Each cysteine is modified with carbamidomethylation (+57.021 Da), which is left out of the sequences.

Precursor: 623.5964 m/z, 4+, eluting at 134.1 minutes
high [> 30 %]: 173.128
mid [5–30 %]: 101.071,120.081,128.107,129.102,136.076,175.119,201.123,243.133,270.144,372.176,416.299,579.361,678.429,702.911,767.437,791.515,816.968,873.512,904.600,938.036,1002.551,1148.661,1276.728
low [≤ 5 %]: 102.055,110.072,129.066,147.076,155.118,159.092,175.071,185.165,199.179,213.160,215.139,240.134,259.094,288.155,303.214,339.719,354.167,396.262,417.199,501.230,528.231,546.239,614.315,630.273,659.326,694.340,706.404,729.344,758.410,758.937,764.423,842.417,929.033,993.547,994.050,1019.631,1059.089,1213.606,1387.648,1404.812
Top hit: TVSSLEEIVEKQEDIIVYLKR
Confidence: firm
Alternatives: nothing close
Molecular formula: C111H187N27O37
Backbone bonds with an ion: 19 of 20
Protein match: Transmembrane protein 192 (Tmem192, Q9CXT7)
Protein positions: 227-247
Species: Mus musculus
Neutral mass: 2490.356 Da
Order not fixed by the main ion series: T1-V2
Fragment matches: Imm-Q 101.071 | Imm-E 102.055 | Imm-Y 136.076 | internal SS-CO 147.076 | a_2 173.128 | internal SS 175.071 | y_1 175.119 | internal IV-CO 185.165 | b_2 201.123 | internal IV 213.160 | internal LE-CO 215.139 | internal LE 243.133 | internal EE 259.094 | b_3-H2O 270.144 | b_3 288.155 | y_2 303.214 | y_5^2 339.719 | internal LEE-H2O 354.167 | internal LEE 372.176 | y_6^2 396.262 | y_3 416.299 | internal SSLE 417.199 | internal KQED 501.230 | y_4 579.361 | y_5 678.429 | y_11^2 702.911 | y_17^3 706.404 | y_19^3 764.423 | y_12^2 767.437 | y_6 791.515 | y_13^2 816.968 | b_15-NH3^2 842.417 | y_14^2 873.512 | y_7 904.600 | y_15-H2O^2 929.033 | y_15^2 938.036 | y_16-H2O^2 993.547 | y_16-NH3^2 994.050 | y_16^2 1002.551 | y_8 1019.631 | y_17^2 1059.089 | y_9 1148.661 | y_10 1276.728 | y_11 1404.812

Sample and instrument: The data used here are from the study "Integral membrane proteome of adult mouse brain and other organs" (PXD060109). This one is from Mus musculus. Experimental condition: genotype: wild type; material: spleen; extract: integral membrane fraction (carbonate-extracted); time: adult. The proteins were cleaved with trypsin.